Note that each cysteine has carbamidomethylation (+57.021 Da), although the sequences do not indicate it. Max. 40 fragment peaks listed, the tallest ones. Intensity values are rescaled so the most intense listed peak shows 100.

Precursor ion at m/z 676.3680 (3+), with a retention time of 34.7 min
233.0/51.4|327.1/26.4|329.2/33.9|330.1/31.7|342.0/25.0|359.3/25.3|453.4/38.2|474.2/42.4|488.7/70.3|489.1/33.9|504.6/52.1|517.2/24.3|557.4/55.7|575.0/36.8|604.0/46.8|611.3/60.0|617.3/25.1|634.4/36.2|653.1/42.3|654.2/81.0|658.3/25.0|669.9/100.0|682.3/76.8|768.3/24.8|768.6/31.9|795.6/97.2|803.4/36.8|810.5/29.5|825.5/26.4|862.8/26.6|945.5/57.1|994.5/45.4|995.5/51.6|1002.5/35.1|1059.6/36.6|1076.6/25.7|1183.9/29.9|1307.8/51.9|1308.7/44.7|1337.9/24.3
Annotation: 474.2 y4 | 611.3 y5 | 682.3 y6 | 342.0 y6^2+ | 795.6 y7 | 994.5 y9 | 604.0 y11^2+ | 1307.8 y12 | 654.2 y12^2+ | 517.2 b10^2+ | 617.3 b12^2+ | 327.1 y3-18 | 1076.6 y10-17 | 359.3 y10-18^3+ | 233.0 b2-18 | 803.4 b8-18 | 768.3 y15^2+ or b15-18^2+ | 1308.7 y12 13C
Shortlist:
1) YSLEGGLTLVQAIAHEGLR (prob. 0.90)
Modifications: none
Elemental formula: C90H147N25O28
Theoretical neutral mass: 2026.0847 Da
Precursor mass error: -1.3 ppm
Bond coverage: 7 of 18
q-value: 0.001
Precursor neutral mass: 2026.082 Da
Order taken from the database: Y1-L7, L9-V10, Q11-A12, E16-R19

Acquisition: Sampled organism(s): Chlamydomonas reinhardtii. Experimental condition: material: cells; genotype: expressing Venus-3xFLAG-tagged chloroplast protein; treatment: anti-FLAG affinity purification; medium: TP medium, air bubbling, 150 umol photons m-2 s-1 light; extract: FLAG pull-down eluate, in-gel tryptic digest. Digestion: trypsin. The mass spectrometer was Orbitrap Fusion Lumos. The fragment scans are low resolution (about ±0.5 m/z).